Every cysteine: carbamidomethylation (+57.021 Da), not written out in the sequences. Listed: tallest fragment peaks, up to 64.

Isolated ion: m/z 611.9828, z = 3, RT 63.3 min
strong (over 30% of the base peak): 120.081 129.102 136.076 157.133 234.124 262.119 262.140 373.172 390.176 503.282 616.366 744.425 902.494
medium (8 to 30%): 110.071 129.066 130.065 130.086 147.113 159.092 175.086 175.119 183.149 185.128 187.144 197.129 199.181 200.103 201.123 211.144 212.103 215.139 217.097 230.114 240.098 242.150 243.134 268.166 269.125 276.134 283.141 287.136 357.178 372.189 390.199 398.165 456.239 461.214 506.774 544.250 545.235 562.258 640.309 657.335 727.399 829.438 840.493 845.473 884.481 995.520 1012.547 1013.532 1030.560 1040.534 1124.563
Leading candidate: NFQATLEQGTQILQDK
Probability: 99%
Modified residues: none
Formula: C79H128N22O28
Theoretical neutral mass: 1832.9268 Da
Precursor mass error: -0.1 ppm
Intensity explained: 73%
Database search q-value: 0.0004
Fragment matches:
147.113,y1 +K
262.140,y2 +D
390.199,y3 +Q
503.282,y4 +L
616.366,y5 +I
744.425,y6 +Q
845.473,y7 +T
902.494,y8 +G
1030.560,y9 +Q
262.119,b2 +NF
390.176,b3 +Q
461.214,b4 +A
562.258,b5 +T
129.102,y1-H2O
130.086,y1-NH3
372.189,y3-H2O
373.172,y3-NH3
727.399,y6-NH3
884.481,y8-H2O
1012.547,y9-H2O
1013.532,y9-NH3
506.774,y9-H2O²⁺
544.250,b5-H2O
545.235,b5-NH3
657.335,b6-H2O
234.124,a2
187.144,internal TL-CO
197.129,internal TL-H2O
200.103,internal QA
212.103,internal TQ-H2O
215.139,internal TL
230.114,internal TQ
242.150,internal QI
243.134,internal LE
269.125,internal QGT-H2O
276.134,internal FQ
287.136,internal QGT
357.178,internal LQD
120.081,imm F

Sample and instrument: The proteins were cleaved with trypsin. These are HCD spectra acquired on Orbitrap Exploris 480.